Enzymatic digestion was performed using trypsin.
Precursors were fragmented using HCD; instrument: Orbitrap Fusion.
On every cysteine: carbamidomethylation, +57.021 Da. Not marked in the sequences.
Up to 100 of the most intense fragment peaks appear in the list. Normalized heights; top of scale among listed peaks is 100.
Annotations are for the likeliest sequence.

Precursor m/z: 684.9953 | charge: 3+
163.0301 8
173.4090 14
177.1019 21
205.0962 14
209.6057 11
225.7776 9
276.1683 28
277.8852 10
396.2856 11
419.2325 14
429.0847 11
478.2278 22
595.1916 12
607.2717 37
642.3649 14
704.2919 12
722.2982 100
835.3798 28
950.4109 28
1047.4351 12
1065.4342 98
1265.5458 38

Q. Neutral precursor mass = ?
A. 2051.964 Da, the result of (m/z minus 1.00728) times 3.

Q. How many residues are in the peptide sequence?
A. Length: 19 residues.

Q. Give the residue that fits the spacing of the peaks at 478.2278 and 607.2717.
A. Difference 129.0439, in line with glutamate (E) (residue mass 129.0426).

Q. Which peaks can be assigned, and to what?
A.
m/z 177.10: a2
m/z 205.10: b2
m/z 276.17: y2
m/z 419.23: b4
m/z 478.23: y4
m/z 607.27: y5
m/z 642.36: b7-H2O
m/z 704.29: y6-H2O
m/z 722.30: y6
m/z 835.38: y7
m/z 950.41: y8
m/z 1047.44: y9-H2O
m/z 1065.43: y9
m/z 1265.55: y11

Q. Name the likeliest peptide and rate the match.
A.
- GFLTGAIQSIDDLDESDTR: 99%

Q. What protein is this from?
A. General stress protein 69 (yhdN3, A0A0D8FR33), residues 208 to 226.

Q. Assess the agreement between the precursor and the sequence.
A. By calculation the m/z is 684.9955, which means an error of -0.3 ppm.

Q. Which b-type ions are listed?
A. b2 and b4.

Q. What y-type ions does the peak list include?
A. y2, y4, y5, y6, y7, y8, y9 and y11.